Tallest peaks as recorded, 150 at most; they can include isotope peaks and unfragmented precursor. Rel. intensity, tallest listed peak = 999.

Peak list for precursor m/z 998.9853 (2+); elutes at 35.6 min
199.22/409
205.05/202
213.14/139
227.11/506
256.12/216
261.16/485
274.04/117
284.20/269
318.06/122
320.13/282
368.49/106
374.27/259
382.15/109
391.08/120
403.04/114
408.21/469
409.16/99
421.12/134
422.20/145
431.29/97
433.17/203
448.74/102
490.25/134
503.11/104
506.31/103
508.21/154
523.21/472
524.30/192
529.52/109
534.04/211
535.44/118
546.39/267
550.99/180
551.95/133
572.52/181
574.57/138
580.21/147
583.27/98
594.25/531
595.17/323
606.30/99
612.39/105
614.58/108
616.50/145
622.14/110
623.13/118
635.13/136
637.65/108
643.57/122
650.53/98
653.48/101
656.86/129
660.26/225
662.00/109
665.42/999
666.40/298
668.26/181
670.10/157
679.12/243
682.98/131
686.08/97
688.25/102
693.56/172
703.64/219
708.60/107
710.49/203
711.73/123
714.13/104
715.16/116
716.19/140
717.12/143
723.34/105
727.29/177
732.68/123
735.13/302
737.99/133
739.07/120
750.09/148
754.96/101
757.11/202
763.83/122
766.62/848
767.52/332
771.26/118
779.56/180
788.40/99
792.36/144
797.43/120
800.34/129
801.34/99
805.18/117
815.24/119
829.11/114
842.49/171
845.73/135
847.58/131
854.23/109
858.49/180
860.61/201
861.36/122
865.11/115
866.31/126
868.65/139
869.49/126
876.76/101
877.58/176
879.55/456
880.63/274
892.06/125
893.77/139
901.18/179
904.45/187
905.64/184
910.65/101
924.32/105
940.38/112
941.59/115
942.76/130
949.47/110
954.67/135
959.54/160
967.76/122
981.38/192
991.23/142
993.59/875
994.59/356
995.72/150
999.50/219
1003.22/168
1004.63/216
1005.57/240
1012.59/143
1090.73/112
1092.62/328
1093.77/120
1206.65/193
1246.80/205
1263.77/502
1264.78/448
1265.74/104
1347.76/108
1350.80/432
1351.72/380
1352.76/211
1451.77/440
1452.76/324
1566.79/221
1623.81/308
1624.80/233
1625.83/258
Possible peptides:
* ILM(+15.99)GDTSGNVNLTAADFNK, probability 0.99
Molecular formula: C84H137N23O31S
Calculated monoisotopic mass: 1995.9572 Da
Intensity explained: 42%
Cleavages seen: 16 of 18
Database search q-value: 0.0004
From protein: Glucanase (cel9Q, Q0PRN4)
Position in protein: 678-696
Species: Ruminiclostridium cellulolyticum
Explained peaks: 199.22 = a2 | 227.11 = b2 | 261.16 = y2 | 374.27 = b3 | 408.21 = y3 | 409.16 = y3 M+1 | 431.29 = b4 | 506.31 = y4-NH3 | 523.21 = y4 | 524.30 = y4 M+1 | 546.39 = b5 | 594.25 = y5 | 665.42 = y6 | 666.40 = y6 M+1 | 766.62 = y7 | 767.52 = y7 M+1 | 879.55 = y8 | 880.63 = y8 M+1 | 993.59 = y9 | 994.59 = y9 M+1 | 1004.63 = b10 | 1092.62 = y10 | 1093.77 = y10 M+1 | 1206.65 = y11 | 1263.77 = y12 | 1264.78 = y12 M+1 | 1350.80 = y13 | 1351.72 = y13 M+1 | 1451.77 = y14 | 1452.76 = y14 M+1 | 1566.79 = y15 | 1623.81 = y16 | 1624.80 = y16 M+1

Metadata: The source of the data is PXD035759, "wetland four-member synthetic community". Sample details: organism: Ruminiclostridium cellulolyticum + Desulfovibrio vulgaris + Methanospirillum hungatei + Methanosaeta concilii; strain: H10 + Hildenborough + JF-1 + GP6; material: cells (quad-culture cell pellet); medium: modified VM medium with 10 g/L cellulose. Proteins were proteolysed with trypsin. How were the spectra acquired? On LTQ Orbitrap Elite, using HCD. Fragment masses are of low resolution, good to about 0.5 m/z.